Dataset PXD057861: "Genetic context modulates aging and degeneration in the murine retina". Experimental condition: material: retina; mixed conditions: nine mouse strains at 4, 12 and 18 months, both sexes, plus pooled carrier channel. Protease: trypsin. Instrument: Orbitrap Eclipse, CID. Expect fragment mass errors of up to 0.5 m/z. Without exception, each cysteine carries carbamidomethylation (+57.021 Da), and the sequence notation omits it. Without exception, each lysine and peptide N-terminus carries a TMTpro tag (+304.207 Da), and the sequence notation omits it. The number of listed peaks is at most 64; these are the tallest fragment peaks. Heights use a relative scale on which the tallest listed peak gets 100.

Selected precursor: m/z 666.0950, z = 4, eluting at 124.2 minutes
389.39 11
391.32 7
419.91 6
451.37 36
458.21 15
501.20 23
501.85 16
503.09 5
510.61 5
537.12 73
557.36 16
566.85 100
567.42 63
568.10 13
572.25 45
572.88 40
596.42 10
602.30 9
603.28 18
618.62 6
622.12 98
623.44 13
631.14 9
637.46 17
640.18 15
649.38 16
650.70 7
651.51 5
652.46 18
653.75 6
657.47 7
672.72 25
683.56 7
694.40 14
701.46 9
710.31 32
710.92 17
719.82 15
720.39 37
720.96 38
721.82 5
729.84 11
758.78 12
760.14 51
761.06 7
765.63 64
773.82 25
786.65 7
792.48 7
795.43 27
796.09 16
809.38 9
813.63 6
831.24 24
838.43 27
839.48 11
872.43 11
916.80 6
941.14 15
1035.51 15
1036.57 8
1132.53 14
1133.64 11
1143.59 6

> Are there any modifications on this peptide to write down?
No, none.

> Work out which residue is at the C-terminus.
Arginine (R).

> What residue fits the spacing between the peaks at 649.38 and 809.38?
Gap: 160.00 | Match: cysteine (C) with carbamidomethylation | Residue mass: 160.03

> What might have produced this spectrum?
  ALYEGYAAVTDAPPECFLTLR | 99%

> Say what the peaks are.
389.39 = y(3); 566.85 = y(9)++; 602.30 = y(10)++; 649.38 = y(5); 652.46 = b(3); 672.72 = b(10)++; 710.31 = y(12)++; 720.96 = b(11)-H2O++; 729.84 = b(11)++; 760.14 = y(13)++; 765.63 = b(12)++; 792.48 = y(6)-NH3; 795.43 = y(14)++; 809.38 = y(6); 831.24 = y(15)++; 838.43 = b(5); 839.48 = b(5) isotope; 941.14 = y(17)++; 1035.51 = y(8); 1036.57 = y(8) isotope; 1132.53 = y(9); 1133.64 = y(9) isotope

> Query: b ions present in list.
b3, b5, b10, b11 and b12.

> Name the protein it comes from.
Dipeptidyl peptidase 3 (Dpp3, Q99KK7), residues 639 to 659.

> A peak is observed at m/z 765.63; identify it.
The peak at m/z 765.63 is the ion b(12)++, which here means the first 12 residues (ALYEGYAAVTDA), charge 2+.

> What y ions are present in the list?
y3, y5, y6, y8, y9, y10, y12, y13, y14, y15 and y17.